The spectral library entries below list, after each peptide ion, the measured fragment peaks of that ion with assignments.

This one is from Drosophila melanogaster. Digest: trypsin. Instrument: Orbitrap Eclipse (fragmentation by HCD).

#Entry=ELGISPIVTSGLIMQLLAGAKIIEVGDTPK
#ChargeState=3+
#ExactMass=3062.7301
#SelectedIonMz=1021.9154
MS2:
171.138 -- 1000
183.149 -- 440 <internal PI-CO>
197.128 -- 174
211.144 -- 380 <internal PI>
215.139 -- 423 <a2+>
225.123 -- 590 <b2-H2O+>
243.134 -- 206 <b2+>
244.165 -- 447 <y2+>
254.150 -- 243
258.145 -- 346 <internal GIS>
298.176 -- 286 <internal ISP>
300.156 -- 570 <b3+>
310.213 -- 218 <internal PIV>
345.213 -- 213 <y3+>
367.235 -- 359
385.245 -- 170
387.189 -- 146
472.277 -- 157
482.261 -- 265 <b5-H2O+>
517.262 -- 232 <y5+>
616.331 -- 192 <y6+>
668.399 -- 211
745.373 -- 241 <y7+>
755.431 -- 172
858.458 -- 165 <y8+>
1099.637 -- 187 <y10+>
1128.140 -- 251 <y22++>
1128.639 -- 387 <y22++ isotope>
1177.672 -- 162 <y23++>
1178.176 -- 309 <y23++ isotope>
1227.697 -- 529 <y12+>
1282.743 -- 208 <y25++>
1298.733 -- 479 <y13+>
1326.760 -- 219
1411.819 -- 384 <y14+>
1524.905 -- 255 <y15+>
1653.963 -- 198
1784.002 -- 285 <y17+>
1785.007 -- 405 <y17+ isotope>
1898.088 -- 181
END
Estimated probability: 99%

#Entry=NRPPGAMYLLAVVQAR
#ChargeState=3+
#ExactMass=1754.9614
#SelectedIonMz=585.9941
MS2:
143.118 -- 38 <internal AV-CO>
147.113 -- 49
157.133 -- 39 <internal LA-CO>
171.113 -- 35 <internal AV>
175.119 -- 98 <y1+>
185.128 -- 41 <internal LA>
199.180 -- 39 <internal LL-CO>
227.175 -- 32 <internal LL>
228.134 -- 39 <internal VQ>
246.156 -- 49 <y2+>
249.159 -- 43
251.200 -- 38
283.144 -- 59
325.237 -- 173
357.189 -- 34 <y3-NH3+>
362.682 -- 33 <b7++>
374.215 -- 117 <y3+>
430.215 -- 48
444.213 -- 144 <b8++>
472.324 -- 48
473.283 -- 398 <y4+>
486.758 -- 38
500.755 -- 177 <b9++>
550.635 -- 48
550.969 -- 55
557.297 -- 76 <b10++>
572.351 -- 565 <y5+>
593.315 -- 216 <b6+>
643.388 -- 1000 <y6+>
696.361 -- 90 <a7+>
724.355 -- 580 <b7+>
756.472 -- 637 <y7+>
859.423 -- 167 <a8+>
869.555 -- 181 <y8+>
887.417 -- 621 <b8+>
972.507 -- 169 <a9+>
1000.501 -- 449 <b9+>
1032.617 -- 61 <y9+>
1113.585 -- 43 <b10+>
1184.623 -- 61 <b11+>
END
Estimated probability: 99%